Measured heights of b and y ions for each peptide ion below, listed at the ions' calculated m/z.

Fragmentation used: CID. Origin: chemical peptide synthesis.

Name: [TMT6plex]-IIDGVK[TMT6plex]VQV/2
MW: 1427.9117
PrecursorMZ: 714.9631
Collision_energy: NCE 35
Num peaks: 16
343.254 220 b1+
456.338 120 b2+
542.860 220 b6++
543.840 180 y8++
571.365 999 b3+
592.394 260 b7++
628.387 60 b4+
656.424 739 b8++
702.471 110 y4+
727.455 70 b5+
801.540 30 y5+
858.561 879 y6+
973.588 180 y7+
1084.713 20 b6+
1086.672 270 y8+
1183.781 20 b7+

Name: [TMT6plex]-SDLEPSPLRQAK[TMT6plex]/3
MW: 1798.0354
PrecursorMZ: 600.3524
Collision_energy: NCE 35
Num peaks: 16
317.202 20 b1+
376.276 40 y1+
432.229 240 b2+
447.313 50 y2+
471.308 40 y6++
545.313 60 b3+
563.351 999 y8++
575.371 70 y3+
612.843 50 b9++
627.872 20 y9++
674.356 619 b4+
676.872 20 b10++
684.414 390 y10++
712.391 20 b11++
741.927 20 y11++
858.441 50 b6+

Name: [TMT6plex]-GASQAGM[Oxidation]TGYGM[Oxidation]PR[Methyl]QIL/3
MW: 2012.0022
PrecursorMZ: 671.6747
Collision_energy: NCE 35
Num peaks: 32
245.186 20 y2+
358.229 30 b2+
373.245 10 y3+
394.228 30 y6++
422.739 30 y7++
445.261 30 b3+
504.271 120 y8++
532.781 240 y9++
543.361 40 y4+
573.319 100 b4+
583.305 140 y10++
640.414 999 y5+
644.357 440 b5+
656.823 290 y11++
685.334 50 y12++
701.378 70 b6+
720.852 30 y13++
784.882 20 y14++
787.449 80 y6+
820.890 50 b14++
828.398 30 y15++
844.471 360 y7+
848.413 90 b7+
884.919 160 b15++
941.461 70 b16++
949.461 70 b8+
1006.482 130 b9+
1007.534 130 y8+
1064.556 120 y9+
1165.603 40 y10+
1169.546 40 b10+
1226.567 20 b11+

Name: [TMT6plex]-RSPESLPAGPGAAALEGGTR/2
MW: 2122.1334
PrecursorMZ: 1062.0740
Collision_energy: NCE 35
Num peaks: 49
386.271 183 b1+
390.210 520 y4+
473.303 183 b2+
519.252 28 y5+
528.775 28 y12++
564.294 28 y13++
570.356 98 b3+
611.343 28 b10++
612.820 183 y14++
632.336 70 y6+
639.854 42 b11++
669.362 28 y15++
675.372 84 b12++
699.399 689 b4+
703.373 127 y7+
710.891 211 b13++
712.878 28 y16++
746.409 155 b14++
774.410 127 y8+
777.400 14 y17++
786.431 225 b5+
802.952 239 b15++
845.448 98 y9+
867.473 253 b16++
869.442 84 y19++
895.984 56 b17++
899.515 549 b6+
902.469 70 y10+
924.494 70 b18++
975.018 366 b19++
996.568 127 b7+
999.522 295 y11+
1067.605 56 b8+
1124.626 211 b9+
1127.580 98 y13+
1224.633 999 y14+
1278.700 84 b11+
1337.717 225 y15+
1349.737 84 b12+
1420.775 98 b13+
1424.749 999 y16+
1491.812 84 b14+
1553.792 70 y17+
1604.896 127 b15+
1650.845 577 y18+
1733.938 816 b16+
1737.877 549 y19+
1847.981 42 b18+
1949.029 197 b19+

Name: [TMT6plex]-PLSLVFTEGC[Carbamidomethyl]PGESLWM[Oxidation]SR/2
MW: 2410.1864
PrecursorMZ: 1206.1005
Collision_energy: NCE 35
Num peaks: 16
440.307 222 b2+
527.339 333 b3+
640.423 555 b4+
739.492 999 b5+
795.382 222 y6+
886.560 555 b6+
987.608 333 b7+
1078.499 666 y9+
1116.650 555 b8+
1295.551 444 y11+
1333.702 666 b10+
1424.593 222 y12+
1525.641 333 y13+
1616.819 222 b13+
1672.709 444 y14+
1771.778 222 y15+

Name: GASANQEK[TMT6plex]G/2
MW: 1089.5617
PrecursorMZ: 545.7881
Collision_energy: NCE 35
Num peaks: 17
216.098 30 b3+
287.135 120 b4+
345.703 50 y4++
401.178 170 b5+
402.724 170 y5++
433.297 999 y2+
438.243 240 y6++
481.759 719 y7++
508.272 979 b8++
517.277 80 y8++
529.237 470 b6+
562.340 799 y3+
658.279 260 b7+
690.398 539 y4+
804.441 659 y5+
875.478 110 y6+
962.510 40 y7+

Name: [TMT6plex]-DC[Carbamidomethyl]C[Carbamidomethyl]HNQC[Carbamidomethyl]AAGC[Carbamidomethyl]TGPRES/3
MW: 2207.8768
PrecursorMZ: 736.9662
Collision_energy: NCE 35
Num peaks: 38
273.138 20 y5++
345.197 140 b1+
391.194 10 y3+
401.662 170 b4++
458.684 699 b5++
467.706 280 y9++
488.246 150 y4+
505.228 70 b2+
522.713 659 b6++
545.268 300 y5+
583.240 30 y11++
602.728 649 b7++
638.247 779 b8++
646.315 250 y6+
647.269 110 y12++
665.258 460 b3+
673.766 629 b9++
702.276 589 b10++
704.291 170 y13++
772.820 50 y14++
782.292 130 b11++
802.317 450 b4+
806.346 220 y7+
832.815 70 b12++
852.835 80 y15++
861.326 100 b13++
863.368 999 y8+
909.853 10 b14++
916.360 200 b5+
932.851 140 y16++
934.405 879 y9+
987.903 30 b15++
1005.442 599 y10+
1044.419 60 b6+
1165.472 440 y11+
1275.487 20 b8+
1293.531 130 y12+
1407.574 60 y13+

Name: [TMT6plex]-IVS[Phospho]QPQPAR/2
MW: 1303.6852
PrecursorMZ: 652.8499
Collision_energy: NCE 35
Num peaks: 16
246.156 20 y2+
284.664 20 y5++
343.209 719 y3+
432.192 20 y7++
442.323 340 b2+
471.267 60 y4+
481.726 60 y8++
568.320 999 y5+
609.321 120 b3+
696.379 949 y6+
737.380 100 b4+
834.432 20 b5+
863.377 160 y7+
962.445 350 y8+
1059.544 10 b7+
1130.581 150 b8+

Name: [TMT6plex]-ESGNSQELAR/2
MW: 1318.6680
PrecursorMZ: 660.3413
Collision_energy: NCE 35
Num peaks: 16
246.156 20 y2+
352.190 30 y6++
359.240 410 y3+
446.245 110 b2+
488.283 20 y4+
503.266 50 b3+
616.341 110 y5+
617.309 180 b4+
703.373 70 y6+
704.341 90 b5+
817.416 40 y7+
832.400 130 b6+
874.438 130 y8+
961.470 999 y9+
1074.526 180 b8+
1145.564 280 b9+

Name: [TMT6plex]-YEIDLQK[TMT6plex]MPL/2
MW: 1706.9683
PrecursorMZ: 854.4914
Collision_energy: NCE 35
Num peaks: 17
393.234 50 b1+
522.276 150 b2+
593.857 10 y8++
635.360 80 b3+
674.897 689 b7++
717.453 230 y4+
740.418 999 b8++
750.387 490 b4+
788.944 889 b9++
863.471 50 b5+
958.596 360 y6+
991.530 90 b6+
1073.623 80 y7+
1186.707 80 y8+
1315.749 60 y9+
1348.788 20 b7+
1479.828 40 b8+